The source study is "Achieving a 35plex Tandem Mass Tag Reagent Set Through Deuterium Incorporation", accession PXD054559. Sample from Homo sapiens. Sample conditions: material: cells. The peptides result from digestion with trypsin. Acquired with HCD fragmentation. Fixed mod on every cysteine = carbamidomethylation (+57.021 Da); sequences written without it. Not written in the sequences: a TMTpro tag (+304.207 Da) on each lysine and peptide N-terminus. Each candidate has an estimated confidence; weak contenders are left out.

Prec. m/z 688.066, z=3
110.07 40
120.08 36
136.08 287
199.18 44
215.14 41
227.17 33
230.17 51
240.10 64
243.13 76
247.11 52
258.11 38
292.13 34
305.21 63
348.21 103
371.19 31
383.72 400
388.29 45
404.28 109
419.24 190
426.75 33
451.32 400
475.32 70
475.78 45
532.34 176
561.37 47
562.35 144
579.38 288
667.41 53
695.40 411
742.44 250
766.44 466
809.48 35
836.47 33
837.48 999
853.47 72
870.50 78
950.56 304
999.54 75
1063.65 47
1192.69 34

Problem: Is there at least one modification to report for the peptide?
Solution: No, none to report.

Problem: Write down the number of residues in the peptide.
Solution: It has 13 residues.

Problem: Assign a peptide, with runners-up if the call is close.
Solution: VAGYAALLEQYQK, 99%

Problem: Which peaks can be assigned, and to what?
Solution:
| m/z | ion |
|---|---|
| 136.08 | Y immonium |
| 199.18 | internal-LL-CO |
| 215.14 | internal-LE-CO |
| 227.17 | internal-LL |
| 240.10 | internal-EQ-H2O |
| 243.13 | internal-LE |
| 258.11 | internal-EQ |
| 292.13 | internal-QY |
| 305.21 | tag ion |
| 371.19 | internal-LEQ |
| 404.28 | b1 |
| 451.32 | y1 |
| 475.32 | b2 |
| 532.34 | b3 |
| 561.37 | y2-H2O |
| 562.35 | y2-NH3 |
| 579.38 | y2 |
| 667.41 | a4 |
| 695.40 | b4 |
| 742.44 | y3 |
| 766.44 | b5 |
| 809.48 | a6 |
| 837.48 | b6 |
| 853.47 | y4-NH3 |
| 870.50 | y4 |
| 950.56 | b7 |
| 999.54 | y5 |
| 1063.65 | b8 |
| 1192.69 | b9 |

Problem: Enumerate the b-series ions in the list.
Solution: b1, b2, b3, b4, b5, b6, b7, b8 and b9.

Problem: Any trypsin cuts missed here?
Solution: Missed sites: 0.